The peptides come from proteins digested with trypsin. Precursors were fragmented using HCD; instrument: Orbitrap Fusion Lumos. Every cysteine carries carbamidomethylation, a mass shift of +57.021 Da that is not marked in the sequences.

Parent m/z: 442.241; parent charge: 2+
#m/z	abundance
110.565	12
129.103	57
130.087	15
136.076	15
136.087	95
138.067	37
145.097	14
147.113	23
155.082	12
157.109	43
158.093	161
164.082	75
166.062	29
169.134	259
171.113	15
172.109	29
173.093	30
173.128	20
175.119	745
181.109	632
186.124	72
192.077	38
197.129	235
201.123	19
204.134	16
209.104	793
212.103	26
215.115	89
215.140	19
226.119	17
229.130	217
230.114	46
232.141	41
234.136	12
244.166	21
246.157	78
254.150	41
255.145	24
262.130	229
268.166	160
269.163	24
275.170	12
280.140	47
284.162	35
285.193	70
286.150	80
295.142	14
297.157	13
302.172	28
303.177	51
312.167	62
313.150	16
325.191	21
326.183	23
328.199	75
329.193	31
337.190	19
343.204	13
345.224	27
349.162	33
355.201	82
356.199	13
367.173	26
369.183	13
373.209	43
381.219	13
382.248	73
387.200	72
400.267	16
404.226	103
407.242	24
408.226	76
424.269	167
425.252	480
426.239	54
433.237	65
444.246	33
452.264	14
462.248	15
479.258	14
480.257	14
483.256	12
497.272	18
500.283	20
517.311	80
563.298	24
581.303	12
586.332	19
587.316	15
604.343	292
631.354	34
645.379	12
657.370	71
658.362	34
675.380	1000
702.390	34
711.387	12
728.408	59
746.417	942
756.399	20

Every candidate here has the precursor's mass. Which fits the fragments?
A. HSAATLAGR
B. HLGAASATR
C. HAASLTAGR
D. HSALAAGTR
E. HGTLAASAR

C.

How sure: firm, 99%
Marked peaks:
- 145.097: int. TA-CO
- 155.082: int. TA-H2O
- 157.109: y1-H2O
- 158.093: y1-NH3
- 173.093: int. TA
- 173.128: int. SL-CO
- 175.119: y1
- 181.109: a2
- 197.129: int. LT-H2O
- 201.123: int. SL
- 209.104: b2
- 212.103: int. AAS-H2O
- 215.115: y2-NH3
- 215.140: int. LT
- 230.114: int. AAS
- 232.141: y2
- 262.130: b3-H2O
- 280.140: b3
- 284.162: int. SLT-H2O
- 286.150: y3-NH3
- 302.172: int. SLT
- 303.177: y3
- 349.162: b4-H2O
- 367.173: b4
- 373.209: int. ASLT
- 387.200: y4-NH3
- 404.226: y4
- 433.237: p-H2O²⁺
- 452.264: a5
- 462.248: b5-H2O
- 480.257: b5
- 500.283: y5-NH3
- 517.311: y5
- 563.298: b6-H2O
- 581.303: b6
- 586.332: y6-H2O
- 587.316: y6-NH3
- 604.343: y6
- 657.370: y7-H2O
- 675.380: y7
- 728.408: y8-H2O
- 746.417: y8